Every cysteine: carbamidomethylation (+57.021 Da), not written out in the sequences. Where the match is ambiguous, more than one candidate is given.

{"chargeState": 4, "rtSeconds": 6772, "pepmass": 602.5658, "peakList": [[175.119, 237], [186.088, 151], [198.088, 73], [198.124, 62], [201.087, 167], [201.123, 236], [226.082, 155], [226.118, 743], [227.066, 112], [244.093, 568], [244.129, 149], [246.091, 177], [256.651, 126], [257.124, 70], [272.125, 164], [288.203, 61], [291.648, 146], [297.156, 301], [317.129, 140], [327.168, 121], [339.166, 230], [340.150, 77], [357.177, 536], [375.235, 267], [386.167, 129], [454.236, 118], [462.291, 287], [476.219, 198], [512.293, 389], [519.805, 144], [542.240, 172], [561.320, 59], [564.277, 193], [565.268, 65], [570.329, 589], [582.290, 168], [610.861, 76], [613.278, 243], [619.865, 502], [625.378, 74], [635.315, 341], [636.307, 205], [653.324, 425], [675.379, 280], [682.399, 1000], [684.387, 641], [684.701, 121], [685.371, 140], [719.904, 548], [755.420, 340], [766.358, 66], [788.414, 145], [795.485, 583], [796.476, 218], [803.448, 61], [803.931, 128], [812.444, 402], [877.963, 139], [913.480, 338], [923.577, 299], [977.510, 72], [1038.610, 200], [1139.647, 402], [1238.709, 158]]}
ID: QDLPQAMNAAEVTDKLGLHSLR
Match probability: 99%
Could also be: none in contention
PTMs: none | Error: +0.6 ppm | Explained intensity: 90% | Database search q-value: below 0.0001 | Protein match: ADP-ribosylation factor 1-like 2 (arf-1, Q10943) | Residues: 128-149 | Species: Caenorhabditis elegans | Measured neutral mass: 2406.234 Da | Order taken from the database: Q1-D2
Fragment matches:
m/z 175.12: y(1)
m/z 288.20: y(2)
m/z 375.24: y(3)
m/z 512.29: y(4)
m/z 256.65: y(4)^2
m/z 625.38: y(5)
m/z 682.40: y(6)
m/z 795.49: y(7)
m/z 923.58: y(8)
m/z 462.29: y(8)^2
m/z 1038.61: y(9)
m/z 519.81: y(9)^2
m/z 1139.65: y(10)
m/z 570.33: y(10)^2
m/z 1238.71: y(11)
m/z 619.87: y(11)^2
m/z 684.39: y(12)^2
m/z 719.90: y(13)^2
m/z 755.42: y(14)^2
m/z 812.44: y(15)^2
m/z 877.96: y(16)^2
m/z 913.48: y(17)^2
m/z 977.51: y(18)^2
m/z 244.09: b(2)
m/z 357.18: b(3)
m/z 582.29: b(5)
m/z 653.32: b(6)
m/z 561.32: y(10)-18^2
m/z 610.86: y(11)-18^2
m/z 675.38: y(12)-18^2
m/z 803.93: y(15)-17^2
m/z 226.08: b(2)-18
m/z 227.07: b(2)-17
m/z 339.17: b(3)-18
m/z 340.15: b(3)-17
m/z 564.28: b(5)-18
m/z 635.32: b(6)-18
m/z 766.36: b(7)-18
m/z 186.09: NA internal
m/z 198.12: PQ-28 internal
m/z 201.09: AE internal
m/z 201.12: VT internal
m/z 226.12: PQ internal
m/z 244.13: DK internal
m/z 246.09: MN internal
m/z 257.12: NAA internal
m/z 272.13: AAE internal
m/z 297.16: PQA internal
m/z 317.13: AMN internal
m/z 386.17: NAAE internal
m/z 542.24: PQAMN internal
m/z 613.28: PQAMNA internal

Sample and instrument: This one is from Caenorhabditis elegans. Digested with trypsin. Run on Q Exactive HF, fragmented with HCD.